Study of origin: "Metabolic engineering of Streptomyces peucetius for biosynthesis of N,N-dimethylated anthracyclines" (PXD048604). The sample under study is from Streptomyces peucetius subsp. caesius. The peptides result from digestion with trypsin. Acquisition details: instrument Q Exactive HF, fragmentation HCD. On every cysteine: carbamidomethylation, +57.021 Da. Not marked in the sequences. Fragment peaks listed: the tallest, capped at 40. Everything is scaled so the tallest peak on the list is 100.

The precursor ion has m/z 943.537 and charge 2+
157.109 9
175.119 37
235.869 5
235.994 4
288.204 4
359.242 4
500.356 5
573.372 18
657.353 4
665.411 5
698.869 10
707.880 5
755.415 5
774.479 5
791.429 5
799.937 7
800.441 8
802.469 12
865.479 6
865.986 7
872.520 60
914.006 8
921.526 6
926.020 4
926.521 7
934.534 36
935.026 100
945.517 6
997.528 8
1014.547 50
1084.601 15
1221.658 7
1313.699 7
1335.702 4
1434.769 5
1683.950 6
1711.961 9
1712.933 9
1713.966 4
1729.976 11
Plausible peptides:
1) RPVVVNHPDLGETIAIR | 99%
Molecular formula: C83H140N26O24
Bonds covered: 11 of 16
Observed mass: 1885.059 Da
Residues whose order the peaks leave open: P2-V4, P8-D9, L10-E12
Interpreted peaks: 935.026 = precursor-NH3(2+); 872.520 = y8; 1014.547 = b9; 175.119 = y1; 934.534 = precursor-H2O(2+); 573.372 = y5; 1084.601 = y10; 802.469 = b7; 1729.976 = y16; 698.869 = b13-H2O(2+); 157.109 = y1-H2O; 1712.933 = y16-NH3; 1711.961 = b16; 997.528 = b9-NH3; 800.441 = b15(2+) iso1; 799.937 = b15(2+); 1313.699 = b12; 865.986 = y16(2+) iso1; 1221.658 = y11; 1683.950 = a16; 865.479 = y16(2+); 707.880 = b13(2+); 665.411 = b6; 774.479 = a7; 755.415 = b14-H2O(2+); 791.429 = b15-NH3(2+); 1434.769 = y13; 1335.702 = y12; 288.204 = y2; 657.353 = b12(2+); 359.242 = y3